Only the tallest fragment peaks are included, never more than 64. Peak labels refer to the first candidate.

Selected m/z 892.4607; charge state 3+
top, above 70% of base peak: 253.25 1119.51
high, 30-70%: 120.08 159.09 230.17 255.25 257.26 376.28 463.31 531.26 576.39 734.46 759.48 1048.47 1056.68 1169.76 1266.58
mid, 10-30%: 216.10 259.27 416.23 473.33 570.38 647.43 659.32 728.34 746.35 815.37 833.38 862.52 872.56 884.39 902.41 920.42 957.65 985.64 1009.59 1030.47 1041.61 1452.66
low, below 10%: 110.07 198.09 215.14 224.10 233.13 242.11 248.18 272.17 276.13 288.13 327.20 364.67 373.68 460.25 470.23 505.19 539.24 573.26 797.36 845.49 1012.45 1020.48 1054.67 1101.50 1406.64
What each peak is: y1 +K(+229.16) at 376.28 | y2 +S at 463.31 | y3 +L at 576.39 | y4 +A at 647.43 | y5 +S at 734.46 | y6 +Q at 862.52 | y7 +F at 1009.59 | b2 +(+229.16)-AD at 416.23 | b3 +D at 531.26 | b4 +Q at 659.32 | b5 +S at 746.35 | b6 +S at 833.38 | b7 +S at 920.42 | b8 +Q at 1048.47 | b9 +A at 1119.51 | b10 +F at 1266.58 | b11 +W at 1452.66 | y6-NH3 at 845.49 | b5-H2O at 728.34 | b6-H2O at 815.37 | b7-H2O at 902.41 | b8-H2O at 1030.47 | b9-H2O at 1101.50 | a8 at 1020.48 | int(QS-H2O) at 198.09 | int(TL) at 215.14 | int(QS) at 216.10 | int(FQ) at 276.13 | int(WT) at 288.13 | imm(F) at 120.08 | imm(W) at 159.09 | cleaved tag at 230.17
Possible peptides: {"(+229.16)-ADDQSSSQAFWTLFQSALSK(+229.16)": "confident"}
PTMs: a TMT 6/10/11-plex tag on the N-terminus and a TMT 6/10/11-plex tag on K20; Theoretical neutral mass: 2674.3644 Da; Precursor mass error: -1.6 ppm; Share of listed intensity explained: 57%; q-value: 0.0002; Neutral mass: 2674.360 Da

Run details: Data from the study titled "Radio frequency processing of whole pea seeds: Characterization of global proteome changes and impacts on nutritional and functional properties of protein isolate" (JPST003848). The sample is from Lathyrus oleraceus subsp. oleraceus. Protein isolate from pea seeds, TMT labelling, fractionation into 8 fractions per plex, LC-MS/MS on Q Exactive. The protease here was trypsin. The mass spectrometer was Q Exactive.